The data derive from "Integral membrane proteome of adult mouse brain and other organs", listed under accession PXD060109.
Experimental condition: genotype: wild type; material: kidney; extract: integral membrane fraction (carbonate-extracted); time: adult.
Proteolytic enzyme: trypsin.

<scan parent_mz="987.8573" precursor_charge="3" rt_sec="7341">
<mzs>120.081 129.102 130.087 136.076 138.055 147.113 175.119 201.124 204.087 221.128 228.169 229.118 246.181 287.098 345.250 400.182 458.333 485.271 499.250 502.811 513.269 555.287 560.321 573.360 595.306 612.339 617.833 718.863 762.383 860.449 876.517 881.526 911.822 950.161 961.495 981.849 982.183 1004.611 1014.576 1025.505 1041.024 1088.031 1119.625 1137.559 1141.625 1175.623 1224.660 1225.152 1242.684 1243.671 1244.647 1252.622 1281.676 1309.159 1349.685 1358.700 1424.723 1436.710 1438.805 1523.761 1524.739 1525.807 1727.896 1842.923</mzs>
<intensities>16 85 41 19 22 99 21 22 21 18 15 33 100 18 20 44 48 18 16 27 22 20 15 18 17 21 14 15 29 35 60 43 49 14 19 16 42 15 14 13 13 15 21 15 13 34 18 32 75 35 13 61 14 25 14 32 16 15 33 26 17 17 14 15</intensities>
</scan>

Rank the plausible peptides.
- IDGNLVIRPYTPVSSDDDKGFVDLVVK (confident)

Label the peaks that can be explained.
F immonium (120.081), y_1-H2O (129.102), y_1-NH3 (130.087), Y immonium (136.076), y_1 (147.113), a_2 (201.124), y_2-H2O (228.169), b_2 (229.118), y_2 (246.181), internal DGN (287.098), y_3 (345.250), b_4 (400.182), y_4 (458.333), a_5 (485.271), y_9++ (502.811), b_5 (513.269), y_10++ (560.321), y_5 (573.360), b_6-NH3 (595.306), b_6 (612.339), y_11++ (617.833), y_13++ (718.863), y_14++ (762.383), y_16++ (860.449), y_8 (876.517), b_8 (881.526), y_25+++ (911.822), y_26+++ (950.161), parent-H2O+++ (981.849), parent-NH3+++ (982.183), y_9 (1004.611), y_19++ (1041.024), y_10 (1119.625), b_10 (1141.625), y_21++ (1175.623), b_11-H2O (1224.660), y_22++ (1225.152), b_11 (1242.684), b_23++ (1252.622), y_23++ (1281.676), b_24++ (1309.159), y_12 (1349.685), b_25++ (1358.700), y_26++ (1424.723), y_13 (1436.710), b_13 (1438.805), y_14 (1523.761), b_16 (1727.896), b_17 (1842.923)